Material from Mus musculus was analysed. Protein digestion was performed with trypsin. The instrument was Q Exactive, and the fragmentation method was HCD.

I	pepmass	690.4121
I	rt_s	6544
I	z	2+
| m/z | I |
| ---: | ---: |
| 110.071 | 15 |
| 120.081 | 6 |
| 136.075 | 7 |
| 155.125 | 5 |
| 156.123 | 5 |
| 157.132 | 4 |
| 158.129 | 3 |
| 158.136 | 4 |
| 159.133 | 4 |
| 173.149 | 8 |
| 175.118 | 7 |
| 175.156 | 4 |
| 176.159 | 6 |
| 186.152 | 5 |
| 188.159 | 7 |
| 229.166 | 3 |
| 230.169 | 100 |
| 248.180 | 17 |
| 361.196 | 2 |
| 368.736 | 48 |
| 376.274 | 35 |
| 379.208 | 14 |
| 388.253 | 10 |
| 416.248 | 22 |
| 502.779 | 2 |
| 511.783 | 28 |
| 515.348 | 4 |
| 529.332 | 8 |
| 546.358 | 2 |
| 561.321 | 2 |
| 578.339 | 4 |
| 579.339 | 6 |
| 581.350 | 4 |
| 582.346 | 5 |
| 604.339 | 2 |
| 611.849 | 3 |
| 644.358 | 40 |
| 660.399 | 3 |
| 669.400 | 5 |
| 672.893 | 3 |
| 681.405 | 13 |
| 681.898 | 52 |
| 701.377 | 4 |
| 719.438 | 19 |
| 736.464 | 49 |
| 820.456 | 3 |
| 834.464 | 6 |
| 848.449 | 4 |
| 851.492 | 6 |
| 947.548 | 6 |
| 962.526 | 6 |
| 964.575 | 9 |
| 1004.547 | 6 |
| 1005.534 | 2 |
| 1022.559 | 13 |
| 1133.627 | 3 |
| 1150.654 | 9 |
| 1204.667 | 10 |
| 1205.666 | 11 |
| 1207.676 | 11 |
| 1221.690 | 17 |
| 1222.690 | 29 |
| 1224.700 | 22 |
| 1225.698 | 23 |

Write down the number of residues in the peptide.
It has 7 residues.

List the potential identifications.
[TMT6plex]-WLDGFRK[TMT6plex]
Certainty: 0.99

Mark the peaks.
whole tag 230.17, parent-NH3^2+ 681.90, y4 736.46, y4^2+ 368.74, b3 644.36, y1 376.27, b1 416.25, y4-NH3 719.44, parent-H2O^2+ 681.41, a1 388.25, y6 964.58, b2 529.33, y6-NH3 947.55, imm(F) 120.08, y5-NH3 834.46, b6 1004.55, y5 851.49, y2-NH3 515.35, b4 701.38, b5 848.45, a5 820.46, int. GFR 361.20, b6^2+ 502.78

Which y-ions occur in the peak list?
y1, y4, y5 and y6.

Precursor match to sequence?
The mass error is -2.2 ppm, as the calculated m/z is 690.4136.